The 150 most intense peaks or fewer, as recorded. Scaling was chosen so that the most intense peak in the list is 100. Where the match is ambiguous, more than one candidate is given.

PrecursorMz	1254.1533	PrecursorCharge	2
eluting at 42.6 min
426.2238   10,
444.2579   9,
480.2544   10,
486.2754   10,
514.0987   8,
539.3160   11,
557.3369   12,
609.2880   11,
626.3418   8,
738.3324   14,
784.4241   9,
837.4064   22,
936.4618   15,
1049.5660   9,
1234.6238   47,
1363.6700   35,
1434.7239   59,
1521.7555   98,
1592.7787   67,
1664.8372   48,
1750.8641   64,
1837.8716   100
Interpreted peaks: 480.25 (y4), 609.29 (y5 +E), 738.33 (y6 +E), 837.41 (y7 +V), 936.46 (y8 +V), 1049.57 (y9 +I), 1234.62 (y12 +GGA), 1363.67 (y13 +E), 1434.72 (y14 +A), 1521.76 (y15 +S), 1592.78 (y16 +A), 1750.86 (y18 +SA), 1837.87 (y19 +S), 557.34 (b6), 539.32 (b6-18)
Candidates:
- LAISTALSSAASAEGGAIVVEEFGEK, very high, 99%
Molecular formula: C109H179N27O40 | Intensity explained: 85% | Backbone bonds with an ion: 14 of 25 | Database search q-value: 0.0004

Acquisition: This one is from Arabidopsis thaliana. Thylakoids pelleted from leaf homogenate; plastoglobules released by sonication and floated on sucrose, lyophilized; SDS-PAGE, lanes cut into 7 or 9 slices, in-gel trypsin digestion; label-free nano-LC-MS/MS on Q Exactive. Sample details: strain: Col-0; time: 2.5 weeks growth; medium: soil, 16 hour photoperiod. The protease here was trypsin. The instrument in this experiment was Q Exactive.